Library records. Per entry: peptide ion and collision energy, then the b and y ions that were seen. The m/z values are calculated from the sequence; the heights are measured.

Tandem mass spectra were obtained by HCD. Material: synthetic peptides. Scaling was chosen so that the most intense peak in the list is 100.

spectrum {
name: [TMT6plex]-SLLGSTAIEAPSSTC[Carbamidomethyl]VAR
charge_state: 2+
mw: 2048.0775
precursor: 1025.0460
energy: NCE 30
ProductMz | intensity | Ion
---: | ---: | ---:
1506.722 | 100.0 | y15
430.286 | 80.0 | b2
948.457 | 80.0 | y9
543.370 | 77.0 | b3
1101.635 | 70.0 | b9
1172.672 | 66.0 | b10
877.420 | 65.0 | y8
1077.499 | 58.0 | y10
859.509 | 57.0 | b7
317.202 | 50.0 | b1
972.593 | 49.0 | b8
1619.806 | 48.0 | y16
1261.620 | 42.0 | y12
1190.583 | 39.0 | y11
788.472 | 37.0 | b6
1362.668 | 34.0 | y13
600.392 | 32.0 | b4
687.424 | 32.0 | b5
1449.700 | 31.0 | y14
175.119 | 26.0 | y1
1732.890 | 18.0 | y17
246.156 | 6.0 | y2
606.303 | 6.0 | y5
1874.973 | 6.0 | b17
505.255 | 5.0 | y4
693.335 | 5.0 | y6
345.224 | 4.0 | y3
780.367 | 4.0 | y7
1356.757 | 4.0 | b12
1443.789 | 3.0 | b13
1704.868 | 3.0 | b15
}

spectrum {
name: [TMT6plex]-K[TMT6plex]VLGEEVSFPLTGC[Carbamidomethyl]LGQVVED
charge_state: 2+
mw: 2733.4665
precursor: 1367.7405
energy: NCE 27
ProductMz | intensity | Ion
---: | ---: | ---:
1187.166 | 100.0 | b18^2+
1137.632 | 80.4 | b17^2+
1447.856 | 64.9 | b9
1236.700 | 62.9 | b19^2+
1287.625 | 49.5 | y12
1301.222 | 43.3 | b20^2+
1045.092 | 34.0 | b15^2+
1213.756 | 30.9 | b7
1300.788 | 21.7 | b8
988.550 | 20.6 | b14^2+
1073.603 | 18.6 | b16^2+
976.440 | 14.4 | y9
880.024 | 11.3 | b12^2+
1114.687 | 11.3 | b6
799.581 | 10.3 | b3
759.388 | 7.2 | y7
829.500 | 7.2 | b11^2+
1077.488 | 7.2 | y10
1434.693 | 7.2 | y13
587.428 | 6.2 | b1
919.419 | 6.2 | y8
985.645 | 6.2 | b5
589.283 | 5.2 | y5
}

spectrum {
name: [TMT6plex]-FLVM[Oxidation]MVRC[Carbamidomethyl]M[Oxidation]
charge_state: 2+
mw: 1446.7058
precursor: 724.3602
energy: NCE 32
ProductMz | intensity | Ion
---: | ---: | ---:
377.239 | 100.0 | b1
490.323 | 93.0 | b2
589.391 | 76.0 | b3
561.822 | 42.0 | b7^2+
166.053 | 40.0 | y1
867.467 | 32.0 | b5
966.535 | 32.0 | b6
1071.482 | 28.0 | y8
326.084 | 26.0 | y2
736.427 | 26.0 | b4
859.329 | 23.0 | y6
958.398 | 14.0 | y7
}

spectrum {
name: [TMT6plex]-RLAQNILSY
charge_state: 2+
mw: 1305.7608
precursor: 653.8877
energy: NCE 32
ProductMz | intensity | Ion
---: | ---: | ---:
463.293 | 100.0 | b6^2+
519.835 | 82.0 | b7^2+
406.751 | 61.0 | b5^2+
563.351 | 39.0 | b8^2+
269.113 | 24.0 | y2
182.081 | 12.0 | y1
925.578 | 11.0 | b6
812.494 | 10.0 | b5
1038.662 | 9.0 | b7
349.729 | 3.0 | b4^2+
382.197 | 2.0 | y3
386.271 | 2.0 | b1
570.393 | 2.0 | b3
698.451 | 2.0 | b4
1125.694 | 2.0 | b8
}

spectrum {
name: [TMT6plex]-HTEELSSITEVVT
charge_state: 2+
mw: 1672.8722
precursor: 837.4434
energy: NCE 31
ProductMz | intensity | Ion
---: | ---: | ---:
614.325 | 100.0 | b9^2+
678.846 | 72.0 | b10^2+
507.259 | 68.0 | b7^2+
463.743 | 52.0 | b6^2+
839.446 | 44.0 | b5
1013.510 | 44.0 | b7
926.478 | 36.0 | b6
726.362 | 28.0 | b4
1126.594 | 28.0 | b8
1356.684 | 24.0 | b10
219.134 | 20.0 | y2
563.801 | 16.0 | b8^2+
728.380 | 16.0 | b11^2+
597.319 | 12.0 | b3
367.229 | 8.0 | b1
1227.642 | 8.0 | b9
1455.753 | 8.0 | b11
468.277 | 4.0 | b2
777.914 | 4.0 | b12^2+
}

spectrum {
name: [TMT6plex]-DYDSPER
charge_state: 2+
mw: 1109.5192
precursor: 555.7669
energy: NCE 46
ProductMz | intensity | Ion
---: | ---: | ---:
175.119 | 100.0 | y1
623.287 | 88.0 | b3
488.246 | 81.0 | y4
345.197 | 44.0 | b1
710.319 | 29.0 | b4
508.260 | 19.0 | b2
766.337 | 16.0 | y6
401.214 | 10.0 | y3
}

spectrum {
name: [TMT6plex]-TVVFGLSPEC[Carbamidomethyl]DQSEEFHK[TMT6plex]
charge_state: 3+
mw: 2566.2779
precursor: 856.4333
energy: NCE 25
ProductMz | intensity | Ion
---: | ---: | ---:
933.561 | 100.0 | b7
817.870 | 98.0 | y11^2+
376.276 | 71.0 | y1
513.335 | 54.0 | y2
846.529 | 52.0 | b6
660.403 | 36.0 | y3
567.293 | 34.0 | y7^2+
529.355 | 29.0 | b3
704.822 | 27.0 | y9^2+
861.386 | 27.0 | y12^2+
1005.520 | 25.0 | y6
676.423 | 24.0 | b4
733.445 | 23.0 | b5
330.705 | 22.0 | y3^2+
789.446 | 22.0 | y4
1096.512 | 22.0 | b17^2+
1159.656 | 20.0 | b9
430.286 | 17.0 | b2
503.264 | 16.0 | y6^2+
1434.714 | 16.0 | b11
918.488 | 15.0 | y5
257.171 | 14.0 | y2^2+
946.438 | 14.0 | y14^2+
331.218 | 13.0 | b1
395.226 | 9.0 | y4^2+
624.807 | 9.0 | y8^2+
1019.973 | 7.0 | y15^2+
1069.507 | 7.0 | y16^2+
1248.606 | 7.0 | y8
459.748 | 6.0 | y5^2+
1119.041 | 6.0 | y17^2+
}

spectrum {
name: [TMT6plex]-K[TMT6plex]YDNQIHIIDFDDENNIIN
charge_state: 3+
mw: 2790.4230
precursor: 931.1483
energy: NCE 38
ProductMz | intensity | Ion
---: | ---: | ---:
679.385 | 100.0 | b7^2+
610.856 | 71.0 | b6^2+
554.314 | 50.0 | b5^2+
735.927 | 28.0 | b8^2+
433.263 | 22.0 | b3^2+
849.983 | 19.0 | b10^2+
1220.704 | 14.0 | b6
792.469 | 13.0 | b9^2+
865.518 | 13.0 | b3
1107.620 | 11.0 | b5
133.061 | 8.0 | y1
246.145 | 7.0 | y2
587.428 | 6.0 | b1
1038.544 | 6.0 | b13^2+
981.030 | 5.0 | b12^2+
490.284 | 4.0 | b4^2+
979.561 | 3.0 | b4
1103.065 | 3.0 | b14^2+
923.517 | 2.0 | b11^2+
1217.108 | 2.0 | b16^2+
1357.763 | 2.0 | b7
294.218 | 1.0 | b1^2+
750.491 | 1.0 | b2
}

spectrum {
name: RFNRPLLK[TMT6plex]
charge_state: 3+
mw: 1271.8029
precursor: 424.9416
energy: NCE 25
ProductMz | intensity | Ion
---: | ---: | ---:
558.858 | 100.0 | y7^2+
287.664 | 75.0 | b4^2+
376.276 | 72.0 | y1
489.360 | 59.0 | y2
699.497 | 48.0 | y4
350.252 | 14.0 | y4^2+
449.275 | 11.0 | b7^2+
485.324 | 10.0 | y6^2+
602.444 | 9.0 | y3
574.321 | 8.0 | b4
304.177 | 6.0 | b2
418.220 | 6.0 | b3
392.732 | 5.0 | b6^2+
245.184 | 4.0 | y2^2+
428.303 | 2.0 | y5^2+
336.190 | 1.0 | b5^2+
}

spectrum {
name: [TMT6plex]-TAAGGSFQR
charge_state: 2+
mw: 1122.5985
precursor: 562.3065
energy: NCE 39
ProductMz | intensity | Ion
---: | ---: | ---:
674.367 | 100.0 | b6
175.119 | 96.0 | y1
793.395 | 62.0 | y8
331.218 | 45.0 | b1
587.335 | 37.0 | b5
821.435 | 33.0 | b7
722.358 | 30.0 | y7
402.255 | 28.0 | b2
949.494 | 26.0 | b8
651.321 | 25.0 | y6
473.292 | 22.0 | b3
530.314 | 20.0 | b4
303.178 | 9.0 | y2
450.246 | 6.0 | y3
594.299 | 6.0 | y5
537.278 | 3.0 | y4
}

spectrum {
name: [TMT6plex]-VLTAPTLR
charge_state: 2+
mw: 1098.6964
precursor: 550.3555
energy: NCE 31
ProductMz | intensity | Ion
---: | ---: | ---:
771.472 | 100.0 | y7
614.407 | 90.0 | b4
175.119 | 87.0 | y1
329.239 | 72.0 | b1
812.508 | 52.0 | b6
658.388 | 41.0 | y6
925.592 | 34.0 | b7
543.370 | 33.0 | b3
442.323 | 30.0 | b2
557.341 | 16.0 | y5
486.303 | 14.0 | y4
288.203 | 7.0 | y2
711.460 | 2.0 | b5
}